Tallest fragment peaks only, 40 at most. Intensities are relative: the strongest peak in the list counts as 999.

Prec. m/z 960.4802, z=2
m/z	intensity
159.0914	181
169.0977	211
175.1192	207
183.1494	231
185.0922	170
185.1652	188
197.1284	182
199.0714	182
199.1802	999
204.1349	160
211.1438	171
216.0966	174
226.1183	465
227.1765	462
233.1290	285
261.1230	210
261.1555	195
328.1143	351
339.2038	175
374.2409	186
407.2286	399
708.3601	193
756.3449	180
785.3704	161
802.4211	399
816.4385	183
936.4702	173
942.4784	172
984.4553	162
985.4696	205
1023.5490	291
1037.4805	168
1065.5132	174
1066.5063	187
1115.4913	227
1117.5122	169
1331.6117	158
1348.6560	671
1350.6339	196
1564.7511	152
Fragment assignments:
y2 204.1349
y6 708.3601
y8 936.4702
y9 1065.5132
y12 1348.6560
y14 1564.7511
b2 227.1765
a2 199.1802
Ranked matches:
- LIESEPSVEEVDEFLGK, probability 90%
Chemical formula: C85H134N18O32 | Monoisotopic mass: 1918.9412 Da | Protein's organism: Cupriavidus metallidurans | Observed mass: 1918.946 Da | Order not shown by the fragments: S4-E5, P6-V8, E10-V11, D12-L15, G16-K17

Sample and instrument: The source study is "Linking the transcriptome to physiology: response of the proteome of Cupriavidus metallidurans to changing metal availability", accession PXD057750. organism=Cupriavidus metallidurans CH34. Sample conditions: medium: Tris-buffered mineral salt medium with sodium gluconate. The digest was prepared with trypsin. Run on Orbitrap Exploris 480, fragmented with HCD.